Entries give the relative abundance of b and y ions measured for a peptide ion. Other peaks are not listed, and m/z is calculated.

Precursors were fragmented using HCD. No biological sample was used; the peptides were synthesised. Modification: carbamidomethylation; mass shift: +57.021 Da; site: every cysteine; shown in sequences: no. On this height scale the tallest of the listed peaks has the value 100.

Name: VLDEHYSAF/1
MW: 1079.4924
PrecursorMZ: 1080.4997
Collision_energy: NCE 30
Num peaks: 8
328.187 11 b3
457.229 6 b4
594.288 100 b5
624.278 22 y5
757.352 78 b6
844.384 41 b7
868.347 7 y7
915.421 19 b8

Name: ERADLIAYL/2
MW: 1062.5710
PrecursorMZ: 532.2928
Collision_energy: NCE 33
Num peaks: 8
132.102 16 y1
286.151 1 b2
295.165 30 y2
472.215 17 b4
585.299 36 b5
698.383 43 b6
769.420 100 b7
932.484 15 b8

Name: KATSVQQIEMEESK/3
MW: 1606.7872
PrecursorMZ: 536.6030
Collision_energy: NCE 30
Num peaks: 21
147.113 7 y1
200.139 5 b2
234.145 23 y2
301.187 6 b3
308.177 23 b6^2
312.139 1 y5^2
363.187 13 y3
372.206 10 b7^2
388.219 14 b4
428.748 1 b8^2
433.202 2 y7^2
487.287 54 b5
492.230 19 y4
615.346 33 b6
623.271 48 y5
743.405 50 b7
752.313 100 y6
856.489 4 b8
865.397 40 y7
985.531 2 b9
993.456 14 y8

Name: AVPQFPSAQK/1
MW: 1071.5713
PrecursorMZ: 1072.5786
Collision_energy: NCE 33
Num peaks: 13
147.113 1 y1
275.171 5 y2
346.208 7 y3
396.224 3 b4
433.241 5 y4
530.293 100 y5
543.293 7 b5
640.345 1 b6
677.362 35 y6
798.414 2 b8
805.420 2 y7
902.473 90 y8
1001.541 2 y9

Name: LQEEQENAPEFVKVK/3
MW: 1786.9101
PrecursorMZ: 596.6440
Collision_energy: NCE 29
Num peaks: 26
147.113 15 y1
242.150 42 b2
246.181 12 y2
371.193 11 b3
374.276 19 y3
423.758 65 y7^2
459.276 7 y8^2
473.345 8 y4
500.235 8 b4
516.298 2 y9^2
580.819 2 y10^2
620.413 23 y5
628.294 9 b5
644.848 7 y11^2
709.370 8 y12^2
749.456 15 y6
757.336 14 b6
773.891 41 y13^2
821.410 6 b14^2
837.920 11 y14^2
846.508 100 y7
871.379 11 b7
917.545 11 y8
942.416 8 b8
1031.588 12 y9
1160.631 7 y10

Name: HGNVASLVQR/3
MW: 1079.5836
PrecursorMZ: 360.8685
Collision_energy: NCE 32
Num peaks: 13
175.119 59 y1
195.088 28 b2
258.169 2 y4^2
283.638 1 b6^2
303.178 43 y2
309.131 76 b3
402.246 82 y3
408.199 100 b4
479.236 15 b5
515.330 22 y4
566.268 9 b6
602.362 76 y5
673.399 5 y6